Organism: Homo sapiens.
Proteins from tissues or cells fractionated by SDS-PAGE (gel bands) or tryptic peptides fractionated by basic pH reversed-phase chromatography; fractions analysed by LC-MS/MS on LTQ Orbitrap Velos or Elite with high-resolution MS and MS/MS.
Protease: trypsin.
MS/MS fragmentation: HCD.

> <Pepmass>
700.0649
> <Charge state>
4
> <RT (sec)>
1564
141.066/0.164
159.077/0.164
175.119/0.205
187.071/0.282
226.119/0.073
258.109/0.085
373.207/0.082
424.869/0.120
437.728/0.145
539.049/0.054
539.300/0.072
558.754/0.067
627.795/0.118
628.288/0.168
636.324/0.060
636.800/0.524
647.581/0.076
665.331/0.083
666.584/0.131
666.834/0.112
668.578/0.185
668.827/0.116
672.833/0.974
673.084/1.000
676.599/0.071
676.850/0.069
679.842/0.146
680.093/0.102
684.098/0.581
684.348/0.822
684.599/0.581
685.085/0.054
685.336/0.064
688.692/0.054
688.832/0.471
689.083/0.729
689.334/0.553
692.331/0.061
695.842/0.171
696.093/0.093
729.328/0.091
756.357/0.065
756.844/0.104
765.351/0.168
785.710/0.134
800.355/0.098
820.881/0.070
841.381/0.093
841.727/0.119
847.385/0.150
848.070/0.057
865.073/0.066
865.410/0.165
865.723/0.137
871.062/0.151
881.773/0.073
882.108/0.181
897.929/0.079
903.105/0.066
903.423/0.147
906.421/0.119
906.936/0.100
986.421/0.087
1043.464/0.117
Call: ADAGEDRVGDGPQQEPGEDEERRER 90%
Modifications: none
Elemental formula: C109H173N39O48
Calculated monoisotopic mass: 2796.2295 Da
Matched intensity: 22%
Protein match: Chloride intracellular channel protein 6 (CLIC6, Q96NY7)
Protein's organism: Homo sapiens
Residues the ladder does not order: A1-D2, G4-D10, G11-Q13, Q14-E15, P16-D19, E21-E24
Ions assigned: 175.119 is y1; 373.207 is y5 2+; 437.728 is y6 2+; 636.800 is y10 2+; 424.869 is y10 3+; 765.351 is y12 2+; 906.421 is y15 2+; 847.385 is y22 3+; 871.062 is y23 3+; 187.071 is b2; 258.109 is b3; 986.421 is b10; 627.795 is y10-H2O 2+; 628.288 is y10-NH3 2+; 756.844 is y12-NH3 2+; 159.077 is a2